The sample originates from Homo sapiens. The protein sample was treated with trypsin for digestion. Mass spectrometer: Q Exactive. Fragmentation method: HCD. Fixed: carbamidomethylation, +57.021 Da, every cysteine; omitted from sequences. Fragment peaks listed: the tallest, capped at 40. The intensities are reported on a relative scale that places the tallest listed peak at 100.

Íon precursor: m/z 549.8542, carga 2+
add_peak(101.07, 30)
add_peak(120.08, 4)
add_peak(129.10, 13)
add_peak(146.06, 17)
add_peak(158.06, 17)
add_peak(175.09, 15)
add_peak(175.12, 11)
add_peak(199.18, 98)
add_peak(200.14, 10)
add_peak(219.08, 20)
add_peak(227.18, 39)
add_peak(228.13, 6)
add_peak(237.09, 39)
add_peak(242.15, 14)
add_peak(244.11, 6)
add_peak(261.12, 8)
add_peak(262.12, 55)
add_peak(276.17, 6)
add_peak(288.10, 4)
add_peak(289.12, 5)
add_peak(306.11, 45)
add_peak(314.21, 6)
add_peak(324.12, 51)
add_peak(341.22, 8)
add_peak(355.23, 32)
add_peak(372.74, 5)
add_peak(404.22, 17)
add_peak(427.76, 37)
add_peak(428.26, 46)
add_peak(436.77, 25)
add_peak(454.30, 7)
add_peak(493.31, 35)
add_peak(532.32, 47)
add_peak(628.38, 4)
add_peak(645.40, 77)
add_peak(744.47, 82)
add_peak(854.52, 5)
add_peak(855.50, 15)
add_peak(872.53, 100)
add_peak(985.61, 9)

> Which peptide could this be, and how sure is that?
LLQVLKQTR (0.99)

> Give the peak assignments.
Q immonium at 101.07; y1 at 175.12; a2 at 199.18; internal QV-CO at 200.14; b2 at 227.18; internal QV at 228.13; internal LQ at 242.15; y2 at 276.17; internal LQV at 341.22; b3 at 355.23; y6++ at 372.74; y3 at 404.22; y7-H2O++ at 427.76; y7-NH3++ at 428.26; y7++ at 436.77; b4 at 454.30; y8++ at 493.31; y4 at 532.32; y5-NH3 at 628.38; y5 at 645.40; y6 at 744.47; y7-H2O at 854.52; y7-NH3 at 855.50; y7 at 872.53; y8 at 985.61

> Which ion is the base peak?
m/z 872.53: y7, the last 7 residues (QVLKQTR), charge 1+.